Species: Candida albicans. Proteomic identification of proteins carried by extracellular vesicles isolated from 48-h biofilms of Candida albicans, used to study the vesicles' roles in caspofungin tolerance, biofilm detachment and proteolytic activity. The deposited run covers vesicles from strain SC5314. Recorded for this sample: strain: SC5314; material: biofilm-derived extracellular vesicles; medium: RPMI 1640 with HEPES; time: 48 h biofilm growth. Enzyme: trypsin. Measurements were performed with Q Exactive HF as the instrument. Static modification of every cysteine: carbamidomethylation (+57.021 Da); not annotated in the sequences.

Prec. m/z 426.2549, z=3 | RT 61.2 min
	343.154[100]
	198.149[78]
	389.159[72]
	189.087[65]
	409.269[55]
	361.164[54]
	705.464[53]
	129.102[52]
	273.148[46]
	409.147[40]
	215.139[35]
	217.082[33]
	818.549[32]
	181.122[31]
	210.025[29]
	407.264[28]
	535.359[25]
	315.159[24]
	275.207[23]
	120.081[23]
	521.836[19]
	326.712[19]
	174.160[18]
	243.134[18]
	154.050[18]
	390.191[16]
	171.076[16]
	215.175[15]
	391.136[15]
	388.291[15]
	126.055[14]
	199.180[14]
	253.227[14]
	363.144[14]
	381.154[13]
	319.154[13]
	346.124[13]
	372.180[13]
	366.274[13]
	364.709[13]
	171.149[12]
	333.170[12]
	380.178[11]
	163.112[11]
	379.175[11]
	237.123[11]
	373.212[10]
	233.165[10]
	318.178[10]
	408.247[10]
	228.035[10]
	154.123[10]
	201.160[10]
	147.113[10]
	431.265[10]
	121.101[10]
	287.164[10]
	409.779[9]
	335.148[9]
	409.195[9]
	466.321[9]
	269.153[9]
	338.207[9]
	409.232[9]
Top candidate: SEELLGLFIKK
Confidence: secure
Formula: C60H101N13O17; Residues whose order the peaks leave open: S1-E2, G6-L7
Peak identities: 147.113 y1 | 275.207 y2 | 388.291 y3 | 535.359 y4 | 705.464 y6 | 818.549 y7 | 409.779 y7^2 | 466.321 y8^2 | 217.082 b2 | 346.124 b3 | 129.102 y1-H2O | 521.836 y9-H2O^2 | 189.087 a2 | 431.265 int. LGLF | 120.081 immonium F